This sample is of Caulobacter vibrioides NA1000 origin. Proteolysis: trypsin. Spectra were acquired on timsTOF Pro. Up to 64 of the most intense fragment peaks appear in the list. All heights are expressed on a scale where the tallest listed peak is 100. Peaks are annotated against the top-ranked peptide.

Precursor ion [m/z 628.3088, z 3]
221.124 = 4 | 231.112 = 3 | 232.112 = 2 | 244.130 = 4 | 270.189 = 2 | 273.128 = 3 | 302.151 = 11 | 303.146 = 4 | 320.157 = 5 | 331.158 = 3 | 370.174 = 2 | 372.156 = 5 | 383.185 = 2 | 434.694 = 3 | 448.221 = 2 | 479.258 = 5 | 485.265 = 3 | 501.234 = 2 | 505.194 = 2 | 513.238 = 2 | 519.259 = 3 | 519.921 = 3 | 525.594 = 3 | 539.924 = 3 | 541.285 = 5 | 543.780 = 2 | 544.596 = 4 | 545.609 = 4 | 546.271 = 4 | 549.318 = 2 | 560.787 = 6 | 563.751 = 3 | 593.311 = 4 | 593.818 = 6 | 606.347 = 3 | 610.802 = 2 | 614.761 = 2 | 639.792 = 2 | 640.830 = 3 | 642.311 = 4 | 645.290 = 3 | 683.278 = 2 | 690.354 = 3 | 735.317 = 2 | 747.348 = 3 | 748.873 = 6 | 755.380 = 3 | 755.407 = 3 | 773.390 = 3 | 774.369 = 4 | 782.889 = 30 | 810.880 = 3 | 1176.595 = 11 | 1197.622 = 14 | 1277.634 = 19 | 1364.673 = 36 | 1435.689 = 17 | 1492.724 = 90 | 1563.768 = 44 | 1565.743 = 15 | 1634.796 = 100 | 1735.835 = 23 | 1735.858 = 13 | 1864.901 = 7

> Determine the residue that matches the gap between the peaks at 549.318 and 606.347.
Delta = 57.029; match: glycine (G) (residue mass 57.021).

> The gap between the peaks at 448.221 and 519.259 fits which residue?
The spacing comes out at 71.038. That corresponds to alanine (A), residue mass 71.037.

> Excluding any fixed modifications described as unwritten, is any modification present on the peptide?
No, none.

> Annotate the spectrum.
{"231.112": "b2-H2O", "244.130": "internal TAA", "302.151": "b3-H2O", "320.157": "b3", "448.221": "b5", "519.259": "b6", "545.609": "y17^3+", "549.318": "y4", "606.347": "y5", "773.390": "y16-H2O^2+", "1176.595": "y11", "1277.634": "y12", "1364.673": "y13", "1435.689": "y14", "1492.724": "y15", "1563.768": "y16", "1634.796": "y17", "1735.858": "y18"}

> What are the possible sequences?
  FTAAGASTGRDGNAGFNIR (0.99)